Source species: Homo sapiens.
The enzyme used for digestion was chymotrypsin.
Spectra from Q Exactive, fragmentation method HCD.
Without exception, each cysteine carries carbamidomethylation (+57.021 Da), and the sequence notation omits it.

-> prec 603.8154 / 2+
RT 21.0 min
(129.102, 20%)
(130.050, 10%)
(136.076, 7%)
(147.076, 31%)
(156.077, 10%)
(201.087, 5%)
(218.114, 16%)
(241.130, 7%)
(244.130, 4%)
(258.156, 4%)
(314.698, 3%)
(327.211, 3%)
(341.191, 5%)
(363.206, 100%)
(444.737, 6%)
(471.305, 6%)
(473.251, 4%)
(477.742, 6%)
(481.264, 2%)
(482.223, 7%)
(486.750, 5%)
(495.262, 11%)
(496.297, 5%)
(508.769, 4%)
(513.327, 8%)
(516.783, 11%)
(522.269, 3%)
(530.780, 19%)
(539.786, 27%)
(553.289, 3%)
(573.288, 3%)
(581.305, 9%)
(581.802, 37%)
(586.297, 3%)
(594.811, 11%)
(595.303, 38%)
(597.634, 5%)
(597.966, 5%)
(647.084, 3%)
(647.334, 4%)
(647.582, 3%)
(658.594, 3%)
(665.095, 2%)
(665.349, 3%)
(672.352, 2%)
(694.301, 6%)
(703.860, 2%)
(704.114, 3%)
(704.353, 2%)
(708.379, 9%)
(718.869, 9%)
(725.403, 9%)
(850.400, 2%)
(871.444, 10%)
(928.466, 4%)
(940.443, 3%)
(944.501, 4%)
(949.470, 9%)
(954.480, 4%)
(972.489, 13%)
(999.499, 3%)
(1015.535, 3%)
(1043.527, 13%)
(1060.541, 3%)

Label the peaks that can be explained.
147.076 y(1) +Q, 218.114 y(2) +A, 482.223 y(4) +YT, 694.301 y(6) +PD, 850.400 y(7) +R, 949.470 y(8) +V, 553.289 y(9)²⁺ +R, 258.156 b(2) +TR, 513.327 b(4) +VR, 725.403 b(6) +PD, 363.206 b(6)²⁺, 444.737 b(7)²⁺ +Y, 495.262 b(8)²⁺ +T, 1060.541 b(9) +A, 530.780 b(9)²⁺, 130.050 y(1)-NH3, 201.087 y(2)-NH3, 241.130 b(2)-NH3, 496.297 b(4)-NH3, 708.379 b(6)-NH3, 871.444 b(7)-NH3, 972.489 b(8)-NH3, 486.750 b(8)-NH3²⁺, 1043.527 b(9)-NH3, 522.269 b(9)-NH3²⁺, 594.811 precursor-H2O²⁺, 595.303 precursor-NH3²⁺, 136.076 Imm-Y

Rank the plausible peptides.
TRVRPDYTAQ (confidence 99%)

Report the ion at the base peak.
The signal at m/z 363.206 corresponds to b(6)²⁺, namely the first 6 residues (TRVRPD), charge 2+.

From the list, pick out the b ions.
b2, b4, b6, b7, b8 and b9.

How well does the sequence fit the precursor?
The calculated m/z comes out at 603.8149, for an error of +0.8 ppm.

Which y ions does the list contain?
y1, y2, y4, y6, y7, y8 and y9.